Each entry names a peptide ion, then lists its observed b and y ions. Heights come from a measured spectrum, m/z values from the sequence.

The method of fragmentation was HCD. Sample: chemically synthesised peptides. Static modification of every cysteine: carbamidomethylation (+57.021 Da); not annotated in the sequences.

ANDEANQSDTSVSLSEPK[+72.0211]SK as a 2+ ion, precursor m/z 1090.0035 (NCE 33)
301.1143   7 b3,
430.1569   10 b4,
434.2609   6 y3,
531.3137   100 y4,
660.3563   11 y5,
747.3883   26 y6,
947.5044   33 y8,
1046.5729   34 y9,
1133.6049   16 y10,
1234.6525   10 y11,
1436.7115   20 y13

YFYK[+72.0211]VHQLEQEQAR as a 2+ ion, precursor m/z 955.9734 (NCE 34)
175.1190   47 y1,
246.1561   9 y2,
311.1390   35 b2,
374.2146   8 y3,
474.2024   12 b3,
503.2572   9 y4,
569.7836   21 y9++,
631.3158   9 y5,
674.3184   17 b4,
800.9075   14 y12++,
873.4424   25 y7,
874.4418   22 y13++,
1001.5010   44 y8,
1138.5599   100 y9,
1237.6284   37 y10,
1437.7445   12 y11

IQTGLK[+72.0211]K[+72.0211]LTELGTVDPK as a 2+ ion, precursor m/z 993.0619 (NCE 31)
147.1128   8 y1,
242.1499   38 b2,
244.1656   100 y2,
343.1976   9 b3,
359.1925   18 y3,
400.2191   12 b4,
458.2609   5 y4,
513.3031   7 b5,
559.3086   4 y5,
616.3301   19 y6,
713.4192   5 b6,
729.4141   18 y7,
736.9139   2 y12++,
793.4560   2 y13++,
858.4567   6 y8,
913.5353   4 b7,
959.5044   18 y9,
1026.6194   3 b8,
1072.5885   36 y10,
1127.6670   1 b9,
1256.7096   1 b10,
1272.7046   18 y11,
1369.7937   1 b11,
1472.8207   9 y12,
1585.9047   1 y13,
1626.9313   1 b14,
1642.9261   5 y14,
1743.9739   4 y15

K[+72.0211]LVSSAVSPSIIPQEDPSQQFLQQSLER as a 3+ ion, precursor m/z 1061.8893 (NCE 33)
175.1190   33 y1,
304.1616   13 y2,
314.2074   26 b2,
413.2758   26 b3,
417.2456   12 y3,
422.7424   5 b8++,
500.3079   10 b4,
504.2776   33 y4,
632.3362   26 y5,
658.3770   19 b6,
730.8782   11 y12++,
740.4245   4 b14++,
757.4454   33 b7,
760.3948   37 y6,
844.4775   24 b8,
873.4789   33 y7,
965.4687   60 y16++,
1020.5472   38 y8,
1022.0107   5 y17++,
1028.5623   7 b10,
1141.6464   5 b11,
1148.6058   28 y9,
1254.7303   9 b12,
1276.6644   5 y10,
1276.6658   5 b23++,
1342.6799   14 y24++,
1363.6964   10 y11,
1460.7493   100 y12,
1575.7761   23 y13,
1704.8187   13 y14,
1929.9301   26 y16

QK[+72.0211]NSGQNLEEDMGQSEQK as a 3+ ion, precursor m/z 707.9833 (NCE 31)
147.1128   66 y1,
265.6321   5 b4++,
275.1714   15 y2,
294.1428   28 b5++,
329.1819   6 b2,
358.1721   19 b6++,
404.1869   10 y7++,
404.2140   7 y3,
415.1936   20 b7++,
443.2249   18 b3,
471.7356   14 b8++,
491.2460   28 y4,
526.2217   14 y9++,
530.2569   20 b4,
536.2569   11 b9++,
587.2784   12 b5,
619.3046   5 y5,
676.3260   100 y6,
715.3369   23 b6,
752.3226   1 b13++,
768.3358   3 y13++,
807.3665   21 y7,
829.3799   34 b7,
840.3625   6 y15++,
922.3935   40 y8,
942.4639   1 b8,
1051.4360   37 y9,
1071.5065   1 b9,
1180.4786   29 y10,
1200.5491   2 b10

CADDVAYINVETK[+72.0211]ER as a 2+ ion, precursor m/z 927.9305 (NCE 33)
175.1190   77 y1,
304.1616   23 y2,
734.3679   29 y5,
833.4363   26 y6,
947.4792   70 y7,
1060.5634   75 y8,
1223.6266   100 y9,
1294.6637   91 y10

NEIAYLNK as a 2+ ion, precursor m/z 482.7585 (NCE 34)
147.1128   68 y1,
244.0928   77 b2,
261.1557   92 y2,
357.1768   18 b3,
374.2398   50 y3,
537.3031   50 y4,
608.3402   100 y5,
721.4243   56 y6

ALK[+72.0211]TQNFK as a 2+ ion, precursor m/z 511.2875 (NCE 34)
147.1128   18 y1,
185.1284   17 b2,
294.1812   14 y2,
385.2445   15 b3,
408.2242   23 y3,
419.2269   14 y6++,
475.7689   8 y7++,
486.2922   1 b4,
536.2827   16 y4,
637.3304   100 y5,
837.4465   94 y6,
950.5306   4 y7